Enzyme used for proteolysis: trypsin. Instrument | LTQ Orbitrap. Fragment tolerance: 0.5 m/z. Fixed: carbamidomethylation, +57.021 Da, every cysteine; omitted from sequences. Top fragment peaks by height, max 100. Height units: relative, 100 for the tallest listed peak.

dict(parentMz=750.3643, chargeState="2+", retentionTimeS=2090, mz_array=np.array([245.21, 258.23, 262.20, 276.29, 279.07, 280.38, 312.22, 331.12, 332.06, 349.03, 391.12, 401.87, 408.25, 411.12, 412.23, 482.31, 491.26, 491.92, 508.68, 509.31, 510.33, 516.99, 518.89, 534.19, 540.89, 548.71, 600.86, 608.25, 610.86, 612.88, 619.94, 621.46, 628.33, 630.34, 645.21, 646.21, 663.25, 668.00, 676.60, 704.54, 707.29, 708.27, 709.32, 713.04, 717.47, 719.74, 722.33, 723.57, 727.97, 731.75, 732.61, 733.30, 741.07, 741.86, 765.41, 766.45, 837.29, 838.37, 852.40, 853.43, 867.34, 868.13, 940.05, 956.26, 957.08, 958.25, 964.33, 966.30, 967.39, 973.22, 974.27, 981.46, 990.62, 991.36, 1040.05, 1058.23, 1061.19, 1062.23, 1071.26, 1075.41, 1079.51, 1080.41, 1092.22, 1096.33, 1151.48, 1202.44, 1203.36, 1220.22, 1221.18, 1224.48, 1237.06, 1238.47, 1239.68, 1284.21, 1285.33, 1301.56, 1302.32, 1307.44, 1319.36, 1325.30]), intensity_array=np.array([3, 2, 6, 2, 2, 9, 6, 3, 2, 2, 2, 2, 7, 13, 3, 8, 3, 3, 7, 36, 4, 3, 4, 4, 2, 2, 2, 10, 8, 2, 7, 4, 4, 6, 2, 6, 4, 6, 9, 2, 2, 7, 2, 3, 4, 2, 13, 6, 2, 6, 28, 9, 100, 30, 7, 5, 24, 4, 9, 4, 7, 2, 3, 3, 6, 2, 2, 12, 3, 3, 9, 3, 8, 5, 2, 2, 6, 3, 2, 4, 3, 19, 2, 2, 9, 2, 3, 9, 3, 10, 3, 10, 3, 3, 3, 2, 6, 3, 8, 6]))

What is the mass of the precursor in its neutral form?
The neutral mass is 1498.714 Da, from (m/z − 1.00728) × 2.

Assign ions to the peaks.
280.38 y2, 408.25 y3, 509.31 y4, 608.25 y5, 722.33 y6, 837.29 y7, 966.30 y8, 1080.41 y9, 1151.48 y10, 1238.47 y11, 676.60 y12²⁺, 349.03 b3, 534.19 b5, 663.25 b6, 991.36 b9, 1092.22 b10, 1220.22 b11, 1319.36 b12, 391.12 y3-NH3, 491.26 y4-H2O, 331.12 b3-H2O, 516.99 b5-NH3, 645.21 b6-H2O, 646.21 b6-NH3, 973.22 b9-H2O, 974.27 b9-NH3, 1075.41 b10-NH3, 1202.44 b11-H2O, 1203.36 b11-NH3, 1301.56 b12-H2O, 741.07 precursor-H2O²⁺, 510.33 y4+i, 838.37 y7+i, 967.39 y8+i, 1221.18 b11+i

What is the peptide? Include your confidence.
FNSANEDNVTQVR(+6.02)
Estimated confidence: 99%

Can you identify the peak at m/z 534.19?
m/z 534.19 is identified as b5, representing the first 5 residues (FNSAN), charge 1+.